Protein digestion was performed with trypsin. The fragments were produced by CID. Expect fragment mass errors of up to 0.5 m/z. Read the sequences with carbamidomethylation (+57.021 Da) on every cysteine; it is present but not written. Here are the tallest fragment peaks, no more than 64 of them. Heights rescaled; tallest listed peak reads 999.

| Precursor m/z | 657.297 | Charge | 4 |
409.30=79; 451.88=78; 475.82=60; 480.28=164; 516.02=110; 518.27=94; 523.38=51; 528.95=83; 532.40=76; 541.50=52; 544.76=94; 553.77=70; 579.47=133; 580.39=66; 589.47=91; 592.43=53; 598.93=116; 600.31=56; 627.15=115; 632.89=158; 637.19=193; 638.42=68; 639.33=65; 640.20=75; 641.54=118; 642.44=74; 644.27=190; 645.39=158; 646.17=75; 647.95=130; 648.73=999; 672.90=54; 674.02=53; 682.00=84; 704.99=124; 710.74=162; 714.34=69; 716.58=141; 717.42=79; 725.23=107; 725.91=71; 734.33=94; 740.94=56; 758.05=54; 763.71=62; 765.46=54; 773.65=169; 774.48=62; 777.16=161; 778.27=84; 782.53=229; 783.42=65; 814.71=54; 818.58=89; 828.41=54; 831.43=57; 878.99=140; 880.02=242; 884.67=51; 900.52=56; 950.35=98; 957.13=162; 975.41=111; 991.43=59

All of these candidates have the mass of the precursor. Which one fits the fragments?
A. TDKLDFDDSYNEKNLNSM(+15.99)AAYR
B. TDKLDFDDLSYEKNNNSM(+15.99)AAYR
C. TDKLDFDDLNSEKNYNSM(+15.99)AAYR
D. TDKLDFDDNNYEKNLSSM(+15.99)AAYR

C, TDKLDFDDLNSEKNYNSM(+15.99)AAYR. In terms of matched b and y ions, the counts are 13 for A, 16 for B, 20 for C and 13 for D.

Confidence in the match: confident
Peak assignments:
y3	409.30
y4	480.28
y5	627.15
y6	714.34
y7	828.41
y8	991.43
y11 2+	682.00
y12 2+	725.23
y13 2+	782.53
b8	950.35
b10 2+	589.47
b11 2+	632.89
b14 2+	818.58
b16 2+	957.13